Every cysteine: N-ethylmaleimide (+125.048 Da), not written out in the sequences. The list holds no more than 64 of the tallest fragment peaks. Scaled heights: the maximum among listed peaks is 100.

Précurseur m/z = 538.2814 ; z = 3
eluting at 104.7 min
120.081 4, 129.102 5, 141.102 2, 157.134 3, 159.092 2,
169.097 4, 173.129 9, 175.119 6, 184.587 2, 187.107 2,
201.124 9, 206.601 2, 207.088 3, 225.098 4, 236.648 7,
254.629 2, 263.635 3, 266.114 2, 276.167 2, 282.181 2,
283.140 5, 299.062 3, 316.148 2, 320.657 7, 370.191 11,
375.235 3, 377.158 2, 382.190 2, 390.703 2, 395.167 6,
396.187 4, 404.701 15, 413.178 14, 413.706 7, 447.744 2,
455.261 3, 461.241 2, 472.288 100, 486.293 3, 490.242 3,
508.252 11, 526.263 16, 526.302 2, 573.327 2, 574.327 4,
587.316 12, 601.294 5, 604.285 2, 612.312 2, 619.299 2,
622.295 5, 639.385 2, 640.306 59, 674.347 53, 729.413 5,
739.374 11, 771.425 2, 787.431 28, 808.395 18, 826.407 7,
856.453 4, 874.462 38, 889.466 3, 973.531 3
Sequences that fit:
#1 HSTSINVSLSDPVTR	0.99
Formula: C67H113N21O25
Error: +0.4 ppm
Explained intensity: 86%
Backbone bonds with an ion: 12 of 14
Neutral mass: 1611.822 Da
Stretches of unproven order: H1-S2, T3-S4
Fragment annotation: 175.119 (y1 +R), 276.167 (y2 +T), 375.235 (y3 +V), 472.288 (y4 +P), 236.648 (y4++), 587.316 (y5 +D), 674.347 (y6 +S), 787.431 (y7 +L), 874.462 (y8 +S), 973.531 (y9 +V), 225.098 (b2 +HS), 413.178 (b4 +TS), 526.263 (b5 +I), 263.635 (b5++), 640.306 (b6 +N), 320.657 (b6++), 739.374 (b7 +V), 370.191 (b7++), 826.407 (b8 +S), 413.706 (b8++), 455.261 (y4-NH3), 856.453 (y8-H2O), 207.088 (b2-H2O), 395.167 (b4-H2O), 508.252 (b5-H2O), 254.629 (b5-H2O++), 622.295 (b6-H2O), 808.395 (b8-H2O), 404.701 (b8-H2O++), 461.241 (b9-H2O++), 612.312 (a6), 169.097 (int. VS-H2O), 173.129 (int. SI-CO), 187.107 (int. VS), 201.124 (int. SI), 316.148 (int. LSD)

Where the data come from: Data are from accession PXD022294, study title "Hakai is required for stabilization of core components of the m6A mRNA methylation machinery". The specimen is from Drosophila melanogaster. The sample: strain: S2R+; material: cells; genotype: control knockdown (lacZ dsRNA). Enzyme: trypsin. Mass spectrometer Q Exactive Plus, fragmentation HCD.